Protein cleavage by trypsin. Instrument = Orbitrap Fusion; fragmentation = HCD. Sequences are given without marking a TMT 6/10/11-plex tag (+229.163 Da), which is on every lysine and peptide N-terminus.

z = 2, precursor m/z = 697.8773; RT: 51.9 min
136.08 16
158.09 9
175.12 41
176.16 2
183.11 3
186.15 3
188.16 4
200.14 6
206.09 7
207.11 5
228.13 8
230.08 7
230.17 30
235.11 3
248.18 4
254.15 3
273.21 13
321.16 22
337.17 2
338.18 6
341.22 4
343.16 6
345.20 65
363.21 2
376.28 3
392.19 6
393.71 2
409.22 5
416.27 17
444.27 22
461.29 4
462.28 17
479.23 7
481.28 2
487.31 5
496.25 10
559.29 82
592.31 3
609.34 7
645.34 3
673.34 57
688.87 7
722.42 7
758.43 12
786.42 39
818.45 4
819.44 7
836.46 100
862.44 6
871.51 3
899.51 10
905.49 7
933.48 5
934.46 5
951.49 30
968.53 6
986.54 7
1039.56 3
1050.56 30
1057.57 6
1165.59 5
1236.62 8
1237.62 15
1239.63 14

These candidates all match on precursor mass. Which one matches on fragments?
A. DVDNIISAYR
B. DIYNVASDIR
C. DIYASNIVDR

DVDNIISAYR, listed as A.

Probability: 99%
What each peak is: y1+ = 175.12, y2+ = 338.18, y3+ = 409.22, y4+ = 496.25, y5+ = 609.34, y6+ = 722.42, y7+ = 836.46, y8+ = 951.49, y9+ = 1050.56, b1+ = 345.20, b2+ = 444.27, b3+ = 559.29, b4+ = 673.34, b5+ = 786.42, b6+ = 899.51, b7+ = 986.54, b8+ = 1057.57, y1-NH3+ = 158.09, y2-NH3+ = 321.16, y3-NH3+ = 392.19, y4-NH3+ = 479.23, y5-NH3+ = 592.31, y7-H2O+ = 818.45, y7-NH3+ = 819.44, y8-H2O+ = 933.48, y8-NH3+ = 934.46, b7-H2O+ = 968.53, b8-H2O+ = 1039.56, a2+ = 416.27, a4+ = 645.34, a5+ = 758.43, a6+ = 871.51, p-H2O++ = 688.87, internal-NI-CO = 200.14, internal-AY-CO = 207.11, internal-NI = 228.13, internal-DN = 230.08, internal-AY = 235.11, internal-NII = 341.22, internal-DNI = 343.16, imm Y = 136.08, whole tag = 230.17